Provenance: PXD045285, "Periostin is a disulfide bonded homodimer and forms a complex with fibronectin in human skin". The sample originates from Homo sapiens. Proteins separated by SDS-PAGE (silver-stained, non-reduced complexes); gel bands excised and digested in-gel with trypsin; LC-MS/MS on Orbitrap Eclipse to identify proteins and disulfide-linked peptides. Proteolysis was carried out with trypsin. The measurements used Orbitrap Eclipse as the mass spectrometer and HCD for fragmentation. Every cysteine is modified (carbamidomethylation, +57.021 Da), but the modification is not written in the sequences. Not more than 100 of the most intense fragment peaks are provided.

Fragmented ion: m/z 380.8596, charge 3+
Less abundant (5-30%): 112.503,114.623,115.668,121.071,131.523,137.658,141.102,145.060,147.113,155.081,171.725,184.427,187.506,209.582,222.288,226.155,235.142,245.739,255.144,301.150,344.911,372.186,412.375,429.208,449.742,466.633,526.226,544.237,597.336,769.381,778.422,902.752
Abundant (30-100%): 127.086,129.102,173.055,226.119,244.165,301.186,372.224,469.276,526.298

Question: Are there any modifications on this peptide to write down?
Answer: Negative.

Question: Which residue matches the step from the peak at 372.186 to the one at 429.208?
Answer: Subtraction gives 57.022, which matches the residue mass of glycine (G) (57.021).

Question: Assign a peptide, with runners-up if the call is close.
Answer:
* DGAKGDAGPAGPK (prob. 0.99)

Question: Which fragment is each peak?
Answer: internal-GP-CO 127.086 | y1-H2O 129.102 | a2 145.060 | y1 147.113 | internal-GP 155.081 | b2 173.055 | internal-AGP 226.119 | y2-H2O 226.155 | y5²⁺ 235.142 | y2 244.165 | internal-KGD 301.150 | y3 301.186 | b4 372.186 | y4 372.224 | b5 429.208 | y5 469.276 | b6-H2O 526.226 | y6 526.298 | b6 544.237 | y7 597.336 | y9 769.381

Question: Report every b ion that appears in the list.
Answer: b2, b4, b5 and b6.

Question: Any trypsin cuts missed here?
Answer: missed=1; after K4.